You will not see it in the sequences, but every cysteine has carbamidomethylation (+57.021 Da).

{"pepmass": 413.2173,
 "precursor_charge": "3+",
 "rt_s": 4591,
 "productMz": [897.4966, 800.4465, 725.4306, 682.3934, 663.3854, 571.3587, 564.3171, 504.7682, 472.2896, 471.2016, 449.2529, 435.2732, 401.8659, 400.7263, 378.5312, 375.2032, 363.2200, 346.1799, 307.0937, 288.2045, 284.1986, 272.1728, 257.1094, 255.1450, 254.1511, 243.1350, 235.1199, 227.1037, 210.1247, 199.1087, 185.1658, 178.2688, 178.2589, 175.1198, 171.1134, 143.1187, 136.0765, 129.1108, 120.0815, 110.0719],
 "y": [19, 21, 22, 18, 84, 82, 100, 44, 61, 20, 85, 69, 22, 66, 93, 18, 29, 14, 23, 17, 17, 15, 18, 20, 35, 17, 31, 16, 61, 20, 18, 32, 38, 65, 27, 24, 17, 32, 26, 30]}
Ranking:
1. NPEPHVEFLR (99%)
Modifications: none | Calculated mass: 1236.6251 Da | Error: +4.0 ppm | Matched intensity: 49% | Bonds covered: 8 of 9 | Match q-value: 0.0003 | Protein match: Probable mechanosensitive channel protein (RHE_CH02537, Q2K774) | Position in protein: 752-761 | Organism: Rhizobium etli | Measured neutral mass: 1236.630 Da | Order not fixed by the main ion series: P2-E3
Peak labels: 110.07 [imm. H]; 120.08 [imm. F]; 175.12 [y1]; 199.11 [internal PE-CO]; 227.10 [internal PE]; 235.12 [internal PH]; 288.20 [y2]; 375.20 [y9+++]; 400.73 [y6++]; 435.27 [y3]; 449.25 [y7++]; 504.77 [y8-H2O++]; 564.32 [y4]; 663.39 [y5]; 800.45 [y6]; 897.50 [y7]

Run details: Sample species: Rhizobium etli CFN 42. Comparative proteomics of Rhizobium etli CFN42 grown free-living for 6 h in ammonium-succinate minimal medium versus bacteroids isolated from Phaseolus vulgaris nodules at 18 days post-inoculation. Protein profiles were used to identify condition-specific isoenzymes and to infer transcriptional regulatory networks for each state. Recorded for this sample: strain: CFN42; material: bacteroids from root nodules; setting: symbiosis with Phaseolus vulgaris; time: 18 days post-inoculation. The protease used was trypsin. Precursors were fragmented using HCD; instrument: LTQ.